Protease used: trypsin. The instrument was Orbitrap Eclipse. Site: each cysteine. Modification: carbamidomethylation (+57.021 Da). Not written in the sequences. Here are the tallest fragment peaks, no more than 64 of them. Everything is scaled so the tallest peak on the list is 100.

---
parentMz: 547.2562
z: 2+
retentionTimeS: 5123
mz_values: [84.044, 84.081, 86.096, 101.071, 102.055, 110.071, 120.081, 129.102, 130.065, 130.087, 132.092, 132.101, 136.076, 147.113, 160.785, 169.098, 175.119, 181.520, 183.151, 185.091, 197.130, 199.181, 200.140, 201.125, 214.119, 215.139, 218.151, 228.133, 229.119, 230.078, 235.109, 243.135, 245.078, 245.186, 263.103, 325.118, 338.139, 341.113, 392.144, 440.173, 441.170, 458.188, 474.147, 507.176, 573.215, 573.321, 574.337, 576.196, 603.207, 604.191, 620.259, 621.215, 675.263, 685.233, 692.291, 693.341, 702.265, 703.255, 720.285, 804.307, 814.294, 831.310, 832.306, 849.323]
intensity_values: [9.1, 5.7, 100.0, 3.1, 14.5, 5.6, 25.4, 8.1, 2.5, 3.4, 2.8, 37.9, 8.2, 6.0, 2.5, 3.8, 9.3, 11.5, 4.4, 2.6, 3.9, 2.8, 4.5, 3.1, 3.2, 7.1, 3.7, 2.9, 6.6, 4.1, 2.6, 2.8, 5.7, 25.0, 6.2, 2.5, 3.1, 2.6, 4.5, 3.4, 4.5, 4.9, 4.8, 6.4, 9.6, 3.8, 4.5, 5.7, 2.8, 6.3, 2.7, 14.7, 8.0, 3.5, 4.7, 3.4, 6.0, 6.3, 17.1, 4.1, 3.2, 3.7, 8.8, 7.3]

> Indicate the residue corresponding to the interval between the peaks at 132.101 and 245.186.
A gap of 113.085 fits leucine or isoleucine (L/I), residue mass 113.084.

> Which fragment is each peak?
132.101: y1+
245.186: y2+
263.103: b2+
392.144: b3+
507.176: b4+
621.215: b5+
720.285: b6+
849.323: b7+
603.207: b5-H2O+
604.191: b5-NH3+
702.265: b6-H2O+
703.255: b6-NH3+
831.310: b7-H2O+
832.306: b7-NH3+
235.109: a2+
692.291: a6+
201.125: internal VE-CO
214.119: internal NV
215.139: internal EL-CO
229.119: internal VE
230.078: internal DN
243.135: internal EL
245.078: internal DE
458.188: internal EDNV
474.147: internal DEDN
84.044: imm. E-H2O
86.096: imm. L/I
102.055: imm. E
120.081: imm. F

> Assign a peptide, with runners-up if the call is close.
- FDEDNVELL (0.99)

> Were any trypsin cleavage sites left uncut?
Count: 0.

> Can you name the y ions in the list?
y1 and y2.